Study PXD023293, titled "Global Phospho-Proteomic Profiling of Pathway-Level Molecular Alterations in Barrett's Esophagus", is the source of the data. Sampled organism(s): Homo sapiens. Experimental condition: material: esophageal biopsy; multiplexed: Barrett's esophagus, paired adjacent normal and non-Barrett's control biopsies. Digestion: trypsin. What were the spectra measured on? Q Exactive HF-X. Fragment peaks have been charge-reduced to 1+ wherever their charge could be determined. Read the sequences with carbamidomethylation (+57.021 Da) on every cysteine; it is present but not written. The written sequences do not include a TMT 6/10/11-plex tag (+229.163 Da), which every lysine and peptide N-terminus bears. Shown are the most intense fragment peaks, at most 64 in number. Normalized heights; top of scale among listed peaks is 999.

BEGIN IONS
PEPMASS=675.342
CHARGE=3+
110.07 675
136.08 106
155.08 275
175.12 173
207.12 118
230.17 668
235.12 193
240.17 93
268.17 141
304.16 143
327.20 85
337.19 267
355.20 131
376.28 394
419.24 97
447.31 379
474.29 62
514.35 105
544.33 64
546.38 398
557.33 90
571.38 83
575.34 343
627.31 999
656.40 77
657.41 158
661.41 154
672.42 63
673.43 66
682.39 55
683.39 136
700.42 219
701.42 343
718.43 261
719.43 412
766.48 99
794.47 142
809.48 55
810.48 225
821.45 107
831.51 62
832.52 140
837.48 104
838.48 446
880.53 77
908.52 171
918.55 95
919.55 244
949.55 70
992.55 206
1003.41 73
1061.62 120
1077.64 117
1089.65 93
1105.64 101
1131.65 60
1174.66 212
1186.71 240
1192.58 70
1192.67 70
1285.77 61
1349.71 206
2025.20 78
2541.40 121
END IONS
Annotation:
mz,ion
175.12,y1 +R
304.16,y2 +E
627.31,y5 +PPE
1003.41,y8 +TCD
474.29,b2 +ML
575.34,b3 +T
908.52,b6 +VPH
557.33,b3-H2O
656.40,b4-H2O
880.53,a6
110.07,immonium H
230.17,cleaved tag
Possible identities:
1. MLTVPHITCDPPEER, probability 99%
Modifications: only the fixed ones | Intensity explained: 30% | Cleavages seen: 7 of 14 | Source protein: Potassium voltage-gated channel subfamily KQT member 1 (KCNQ1, P51787) | Residues: 437-451 | Taxon: Homo sapiens